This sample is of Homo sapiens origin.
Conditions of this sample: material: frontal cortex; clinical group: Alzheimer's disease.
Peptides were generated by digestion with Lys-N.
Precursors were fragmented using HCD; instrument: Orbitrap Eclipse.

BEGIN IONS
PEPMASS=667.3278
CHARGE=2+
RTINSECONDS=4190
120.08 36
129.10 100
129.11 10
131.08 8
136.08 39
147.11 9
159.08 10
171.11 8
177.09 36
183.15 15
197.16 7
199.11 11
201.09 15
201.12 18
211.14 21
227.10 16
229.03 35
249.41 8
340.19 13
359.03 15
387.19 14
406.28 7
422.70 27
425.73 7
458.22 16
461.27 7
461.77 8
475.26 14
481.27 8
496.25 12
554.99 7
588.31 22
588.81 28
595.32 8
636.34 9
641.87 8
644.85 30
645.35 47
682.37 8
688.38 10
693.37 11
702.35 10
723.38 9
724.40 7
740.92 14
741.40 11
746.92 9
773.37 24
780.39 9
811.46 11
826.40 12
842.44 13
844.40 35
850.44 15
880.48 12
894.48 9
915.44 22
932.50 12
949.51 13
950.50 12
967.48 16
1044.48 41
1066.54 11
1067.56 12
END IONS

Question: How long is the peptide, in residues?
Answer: It contains 13 residues.

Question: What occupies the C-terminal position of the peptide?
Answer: It is alanine (A).

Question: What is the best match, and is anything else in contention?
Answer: [Acetyl]-SEKSVEAAAELSA, 0.99

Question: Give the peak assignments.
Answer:
y2 177.09
b3 387.19
b7 773.37
b8 844.40
b8(2+) 422.70
b9 915.44
b9(2+) 458.22
b10 1044.48
y2-H2O 159.08
b8-H2O 826.40

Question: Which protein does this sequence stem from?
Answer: Parathymosin (PTMS, P20962), residues 2 to 14.